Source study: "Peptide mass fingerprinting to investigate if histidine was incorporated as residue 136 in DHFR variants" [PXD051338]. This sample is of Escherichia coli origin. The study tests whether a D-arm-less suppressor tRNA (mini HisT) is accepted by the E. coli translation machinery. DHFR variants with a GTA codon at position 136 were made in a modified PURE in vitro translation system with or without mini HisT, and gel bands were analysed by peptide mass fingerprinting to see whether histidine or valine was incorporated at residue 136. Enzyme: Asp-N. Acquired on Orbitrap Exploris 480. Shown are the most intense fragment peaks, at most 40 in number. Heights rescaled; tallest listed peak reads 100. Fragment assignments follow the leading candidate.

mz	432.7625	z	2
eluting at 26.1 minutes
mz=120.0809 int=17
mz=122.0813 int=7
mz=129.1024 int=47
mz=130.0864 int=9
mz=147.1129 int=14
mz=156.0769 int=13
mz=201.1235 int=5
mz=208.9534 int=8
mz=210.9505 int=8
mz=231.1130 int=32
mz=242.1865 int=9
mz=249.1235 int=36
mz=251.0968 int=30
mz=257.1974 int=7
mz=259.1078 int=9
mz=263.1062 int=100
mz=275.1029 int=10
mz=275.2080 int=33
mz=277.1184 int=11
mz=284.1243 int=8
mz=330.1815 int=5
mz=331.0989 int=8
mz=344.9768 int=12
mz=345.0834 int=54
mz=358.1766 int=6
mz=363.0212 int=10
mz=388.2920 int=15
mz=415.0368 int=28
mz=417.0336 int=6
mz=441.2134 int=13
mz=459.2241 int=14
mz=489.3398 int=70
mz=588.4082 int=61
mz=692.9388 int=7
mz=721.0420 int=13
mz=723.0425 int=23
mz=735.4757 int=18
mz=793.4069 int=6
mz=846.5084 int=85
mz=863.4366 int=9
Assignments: 147.1129 [y1], 275.2080 [y2], 388.2920 [y3], 489.3398 [y4], 588.4082 [y5], 735.4757 [y6], 277.1184 [b2], 129.1024 [y1-H2O], 130.0864 [y1-NH3], 257.1974 [y2-H2O], 259.1078 [b2-H2O], 358.1766 [b3-H2O], 459.2241 [b4-H2O], 249.1235 [a2], 120.0809 [imm(F)]
Putative IDs: {"EFVTIKK": "65%", "EFVTLKK": "30%"}
I/L variants: identical fragment masses.
Measured neutral mass: 863.510 Da